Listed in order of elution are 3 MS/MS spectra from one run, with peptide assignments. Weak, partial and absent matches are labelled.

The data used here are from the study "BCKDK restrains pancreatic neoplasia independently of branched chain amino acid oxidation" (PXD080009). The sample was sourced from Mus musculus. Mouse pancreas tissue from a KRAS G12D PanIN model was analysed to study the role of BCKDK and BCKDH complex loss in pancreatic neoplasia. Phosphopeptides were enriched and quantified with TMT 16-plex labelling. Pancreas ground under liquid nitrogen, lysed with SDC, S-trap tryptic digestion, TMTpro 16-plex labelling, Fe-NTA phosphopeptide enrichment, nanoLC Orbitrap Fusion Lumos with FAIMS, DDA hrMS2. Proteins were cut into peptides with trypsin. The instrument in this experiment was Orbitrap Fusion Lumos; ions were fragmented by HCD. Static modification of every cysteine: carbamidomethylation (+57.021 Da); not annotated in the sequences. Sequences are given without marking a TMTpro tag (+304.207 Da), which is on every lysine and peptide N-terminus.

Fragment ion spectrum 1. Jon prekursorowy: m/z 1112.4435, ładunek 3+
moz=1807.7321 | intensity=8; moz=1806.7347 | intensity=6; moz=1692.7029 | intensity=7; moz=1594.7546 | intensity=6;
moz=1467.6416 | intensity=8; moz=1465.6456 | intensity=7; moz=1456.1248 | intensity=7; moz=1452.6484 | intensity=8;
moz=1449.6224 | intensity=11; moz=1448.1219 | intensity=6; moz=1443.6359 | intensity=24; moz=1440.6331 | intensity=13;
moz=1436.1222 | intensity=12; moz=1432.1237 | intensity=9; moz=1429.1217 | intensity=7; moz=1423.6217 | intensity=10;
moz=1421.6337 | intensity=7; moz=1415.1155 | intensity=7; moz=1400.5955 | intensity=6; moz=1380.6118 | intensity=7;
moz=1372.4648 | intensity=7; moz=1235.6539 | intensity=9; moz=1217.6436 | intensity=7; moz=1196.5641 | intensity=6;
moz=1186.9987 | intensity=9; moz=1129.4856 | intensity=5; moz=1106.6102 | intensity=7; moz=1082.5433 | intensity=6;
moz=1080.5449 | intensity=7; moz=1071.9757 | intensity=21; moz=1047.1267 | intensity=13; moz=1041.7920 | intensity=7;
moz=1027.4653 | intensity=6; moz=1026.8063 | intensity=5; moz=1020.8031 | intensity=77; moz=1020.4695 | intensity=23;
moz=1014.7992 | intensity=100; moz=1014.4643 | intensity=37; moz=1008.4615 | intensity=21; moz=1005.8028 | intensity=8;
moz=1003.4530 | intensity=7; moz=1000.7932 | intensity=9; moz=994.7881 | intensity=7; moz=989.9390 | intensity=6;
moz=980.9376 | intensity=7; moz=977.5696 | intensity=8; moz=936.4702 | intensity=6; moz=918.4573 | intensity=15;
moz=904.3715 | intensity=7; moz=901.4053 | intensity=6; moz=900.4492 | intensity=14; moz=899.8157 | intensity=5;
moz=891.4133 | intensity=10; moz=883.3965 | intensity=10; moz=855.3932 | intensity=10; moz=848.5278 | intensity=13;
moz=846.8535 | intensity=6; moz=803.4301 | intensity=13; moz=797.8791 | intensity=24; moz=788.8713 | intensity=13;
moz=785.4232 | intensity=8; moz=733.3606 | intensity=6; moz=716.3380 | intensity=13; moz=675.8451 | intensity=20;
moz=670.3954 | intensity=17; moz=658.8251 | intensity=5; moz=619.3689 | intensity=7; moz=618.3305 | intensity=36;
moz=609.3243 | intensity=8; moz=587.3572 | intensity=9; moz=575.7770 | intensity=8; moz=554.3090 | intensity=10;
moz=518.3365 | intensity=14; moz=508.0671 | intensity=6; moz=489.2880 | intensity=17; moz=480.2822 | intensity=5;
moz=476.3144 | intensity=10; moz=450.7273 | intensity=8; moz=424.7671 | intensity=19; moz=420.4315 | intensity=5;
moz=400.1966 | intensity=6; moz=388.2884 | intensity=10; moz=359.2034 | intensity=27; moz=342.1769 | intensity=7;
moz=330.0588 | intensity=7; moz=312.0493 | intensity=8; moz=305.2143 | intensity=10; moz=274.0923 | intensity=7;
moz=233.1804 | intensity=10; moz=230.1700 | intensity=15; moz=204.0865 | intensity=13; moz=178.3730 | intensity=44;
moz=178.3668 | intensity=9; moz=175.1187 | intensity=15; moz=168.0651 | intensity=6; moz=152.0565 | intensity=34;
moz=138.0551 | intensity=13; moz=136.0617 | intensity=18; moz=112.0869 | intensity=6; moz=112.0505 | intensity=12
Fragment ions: 175.1187 is y1, 359.2034 is y3, 848.5278 is y5, 424.7671 is y5++, 977.5696 is y6, 489.2880 is y6++, 1106.6102 is y7, 1235.6539 is y8, 618.3305 is y8++, 675.8451 is y9++, 733.3606 is y10++, 1594.7546 is y11, 797.8791 is y11++, 855.3932 is y12++, 518.3365 is b2, 901.4053 is b5, 342.1769 is y3-NH3, 480.2822 is y6-H2O++, 1217.6436 is y8-H2O, 609.3243 is y8-H2O++, 788.8713 is y11-H2O++, 989.9390 is y15-H3PO4++, 587.3572 is b3-H3PO4, 803.4301 is b5-H3PO4, 883.3965 is b5-H2O, 918.4573 is b6-H3PO4, 619.3689 is EGK internal, 112.0869 is imm(R-NH3), 305.2143 is whole tag
Proposed peptide: GRS(+79.97)TDDY(+79.97)S(+79.97)EADEDDEEEGKPSR
Match probability: 0.90
Not ruled out: GRST(+79.97)DDY(+79.97)S(+79.97)EADEDDEEEGKPSR - 0.05
Precursor mass error: +0.0 ppm | Protein: Remodeling and spacing factor 1 (Rsf1, E9PWW9)

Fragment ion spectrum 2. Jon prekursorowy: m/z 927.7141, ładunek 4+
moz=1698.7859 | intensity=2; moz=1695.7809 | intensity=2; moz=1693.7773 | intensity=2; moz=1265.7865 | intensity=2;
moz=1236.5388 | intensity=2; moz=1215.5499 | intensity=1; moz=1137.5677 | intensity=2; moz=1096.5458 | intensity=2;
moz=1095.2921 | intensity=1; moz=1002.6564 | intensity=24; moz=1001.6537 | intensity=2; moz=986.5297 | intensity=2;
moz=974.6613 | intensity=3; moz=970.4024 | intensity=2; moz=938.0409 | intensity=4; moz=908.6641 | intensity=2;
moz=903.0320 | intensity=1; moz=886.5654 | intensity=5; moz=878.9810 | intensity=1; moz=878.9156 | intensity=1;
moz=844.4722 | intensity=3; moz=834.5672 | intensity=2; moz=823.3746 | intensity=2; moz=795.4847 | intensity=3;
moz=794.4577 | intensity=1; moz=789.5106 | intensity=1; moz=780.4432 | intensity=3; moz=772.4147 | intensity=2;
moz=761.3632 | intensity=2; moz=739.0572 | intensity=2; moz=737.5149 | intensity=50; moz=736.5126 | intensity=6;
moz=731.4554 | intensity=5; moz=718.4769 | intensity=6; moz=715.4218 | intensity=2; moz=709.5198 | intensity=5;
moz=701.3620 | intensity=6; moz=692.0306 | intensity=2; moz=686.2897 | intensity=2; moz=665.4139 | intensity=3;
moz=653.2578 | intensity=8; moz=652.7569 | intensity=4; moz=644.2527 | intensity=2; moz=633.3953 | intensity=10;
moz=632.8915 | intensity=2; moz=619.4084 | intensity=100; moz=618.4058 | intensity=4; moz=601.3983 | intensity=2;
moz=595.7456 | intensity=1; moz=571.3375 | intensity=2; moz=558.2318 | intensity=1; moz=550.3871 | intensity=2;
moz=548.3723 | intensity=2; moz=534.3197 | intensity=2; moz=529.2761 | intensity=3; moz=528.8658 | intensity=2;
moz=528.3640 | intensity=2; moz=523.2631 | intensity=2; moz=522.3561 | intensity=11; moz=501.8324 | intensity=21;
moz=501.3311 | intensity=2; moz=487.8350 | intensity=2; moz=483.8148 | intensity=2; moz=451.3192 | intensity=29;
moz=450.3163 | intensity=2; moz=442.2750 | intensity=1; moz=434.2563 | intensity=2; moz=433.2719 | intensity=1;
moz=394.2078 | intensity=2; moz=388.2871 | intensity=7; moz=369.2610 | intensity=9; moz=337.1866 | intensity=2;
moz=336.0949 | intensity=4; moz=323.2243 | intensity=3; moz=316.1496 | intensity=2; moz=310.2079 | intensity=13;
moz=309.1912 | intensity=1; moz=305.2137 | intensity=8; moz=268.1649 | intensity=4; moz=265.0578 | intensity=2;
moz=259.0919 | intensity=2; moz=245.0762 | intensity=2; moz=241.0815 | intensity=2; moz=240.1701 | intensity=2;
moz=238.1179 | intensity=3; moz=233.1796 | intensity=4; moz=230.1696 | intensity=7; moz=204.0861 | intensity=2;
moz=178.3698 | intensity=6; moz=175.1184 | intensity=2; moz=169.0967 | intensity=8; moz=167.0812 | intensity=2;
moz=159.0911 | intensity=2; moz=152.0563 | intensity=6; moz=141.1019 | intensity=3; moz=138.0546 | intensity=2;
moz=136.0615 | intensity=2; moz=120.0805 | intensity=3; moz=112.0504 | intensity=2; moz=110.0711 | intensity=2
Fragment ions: 451.3192 is y1, 522.3561 is y2, 619.4084 is y3, 310.2079 is y3++, 718.4769 is y4, 789.5106 is y5, 886.5654 is y6, 737.5149 is b1, 369.2610 is b1++, 834.5672 is b2, 1002.6564 is b4, 501.8324 is b4++, 780.4432 is b9++, 844.4722 is b10++, 601.3983 is y3-H2O, 571.3375 is y8-H3PO4++, 1265.7865 is b7-H3PO4, 633.3953 is b7-H3PO4++, 731.4554 is b9-H3PO4++, 795.4847 is b10-H3PO4++, 878.9810 is b11-H2O++, 903.0320 is b12-H3PO4++, 986.5297 is b13-H3PO4++, 709.5198 is a1, 974.6613 is a4, 141.1019 is PA-CO internal, 169.0967 is PA internal, 265.0578 is PS(+79.97) internal, 268.1649 is PAV internal, 336.0949 is S(+79.97)PA internal, 558.2318 is PPS(+79.97)PV internal, 686.2897 is PPS(+79.97)PVQ internal, 159.0911 is imm(W), 305.2137 is whole tag
Proposed peptide: KPPAPPS(+79.97)PVQSQS(+79.97)PSTNWS(+79.97)PAVPAK
Match probability: 0.70
Not ruled out: KPPAPPS(+79.97)PVQS(+79.97)QSPSTNWS(+79.97)PAVPAK - 0.20
Protein: Serine/arginine repetitive matrix protein 1 (Srrm1, Q52KI8)

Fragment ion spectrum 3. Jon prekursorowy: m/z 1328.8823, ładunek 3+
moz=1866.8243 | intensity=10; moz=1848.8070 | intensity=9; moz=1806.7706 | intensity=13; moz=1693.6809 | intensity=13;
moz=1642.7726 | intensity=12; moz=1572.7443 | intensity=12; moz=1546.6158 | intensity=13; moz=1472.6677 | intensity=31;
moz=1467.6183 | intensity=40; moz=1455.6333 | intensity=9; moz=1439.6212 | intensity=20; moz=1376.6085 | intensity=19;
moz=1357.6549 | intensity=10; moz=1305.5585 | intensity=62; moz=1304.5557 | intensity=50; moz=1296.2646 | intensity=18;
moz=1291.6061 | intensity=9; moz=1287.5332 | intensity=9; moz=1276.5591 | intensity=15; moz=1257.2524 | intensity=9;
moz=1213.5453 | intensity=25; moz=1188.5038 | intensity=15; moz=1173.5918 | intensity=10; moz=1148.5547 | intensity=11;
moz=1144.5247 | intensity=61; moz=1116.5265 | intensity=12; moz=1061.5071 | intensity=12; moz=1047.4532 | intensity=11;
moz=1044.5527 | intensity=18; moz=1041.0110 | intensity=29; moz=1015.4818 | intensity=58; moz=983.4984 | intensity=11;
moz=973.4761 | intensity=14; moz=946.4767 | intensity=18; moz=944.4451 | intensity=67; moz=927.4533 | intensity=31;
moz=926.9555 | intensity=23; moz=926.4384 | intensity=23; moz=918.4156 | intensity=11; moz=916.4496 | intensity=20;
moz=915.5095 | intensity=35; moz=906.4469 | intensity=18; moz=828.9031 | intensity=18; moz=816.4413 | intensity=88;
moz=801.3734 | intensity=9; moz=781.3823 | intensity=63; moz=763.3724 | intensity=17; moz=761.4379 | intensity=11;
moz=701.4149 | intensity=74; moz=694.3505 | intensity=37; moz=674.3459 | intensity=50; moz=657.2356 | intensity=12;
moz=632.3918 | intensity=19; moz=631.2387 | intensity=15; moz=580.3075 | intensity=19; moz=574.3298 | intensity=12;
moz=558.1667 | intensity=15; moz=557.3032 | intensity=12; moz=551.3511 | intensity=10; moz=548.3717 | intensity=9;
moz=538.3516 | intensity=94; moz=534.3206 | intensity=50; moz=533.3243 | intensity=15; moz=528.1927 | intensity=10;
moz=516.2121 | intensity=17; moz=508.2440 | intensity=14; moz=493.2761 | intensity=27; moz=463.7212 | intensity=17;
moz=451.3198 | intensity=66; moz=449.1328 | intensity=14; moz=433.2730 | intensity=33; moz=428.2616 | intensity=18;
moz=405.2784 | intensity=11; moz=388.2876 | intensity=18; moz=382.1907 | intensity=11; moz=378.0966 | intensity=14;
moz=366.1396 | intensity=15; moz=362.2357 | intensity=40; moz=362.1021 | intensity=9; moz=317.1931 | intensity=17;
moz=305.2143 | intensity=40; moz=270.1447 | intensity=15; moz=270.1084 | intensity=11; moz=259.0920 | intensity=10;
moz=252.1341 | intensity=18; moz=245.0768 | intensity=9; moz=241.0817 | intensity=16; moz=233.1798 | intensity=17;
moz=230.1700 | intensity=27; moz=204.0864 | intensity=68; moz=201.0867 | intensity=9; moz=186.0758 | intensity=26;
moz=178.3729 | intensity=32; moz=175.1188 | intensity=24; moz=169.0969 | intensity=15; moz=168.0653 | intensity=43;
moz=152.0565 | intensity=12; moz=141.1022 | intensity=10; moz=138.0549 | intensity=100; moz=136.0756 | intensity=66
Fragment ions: 451.3198 is y1, 538.3516 is y2, 701.4149 is y3, 816.4413 is y4, 915.5095 is y5, 1044.5527 is y6, 1173.5918 is y7, 362.2357 is b1, 493.2761 is b2, 580.3075 is b3, 694.3505 is b4, 781.3823 is b5, 944.4451 is b6, 1015.4818 is b7, 1144.5247 is b8, 1304.5557 is b9, 1467.6183 is b10, 1357.6549 is y9-H3PO4, 1472.6677 is y10-H3PO4, 1642.7726 is y12-H3PO4, 763.3724 is b5-H2O, 926.4384 is b6-H2O, 1287.5332 is b9-NH3, 916.4496 is a6, 1116.5265 is a8, 1276.5591 is a9, 1439.6212 is a10, 141.1022 is PA-CO internal, 169.0969 is PA internal, 201.0867 is AE internal, 241.0817 is EE-H2O internal, 245.0768 is DE internal, 252.1341 is PAT-H2O internal, 259.0920 is EE internal, 270.1447 is PAT internal, 362.1021 is DDM internal, 378.0966 is M(+15.99)DD internal, 136.0756 is imm(Y), 305.2143 is whole tag, 1305.5585 is b9 iso1
Proposed peptide: GMSNSYAECYPATM(+15.99)DDMAVDS(+79.97)DEEVDYSK
Match probability: 0.40
Not ruled out: GMSNSYAECYPATMDDM(+15.99)AVDS(+79.97)DEEVDYSK - 0.35; GMSNSYAECYP(+15.99)ATMDDMAVDS(+79.97)DEEVDYSK - 0.25
Protein: Protein Red (Ik, Q9Z1M8)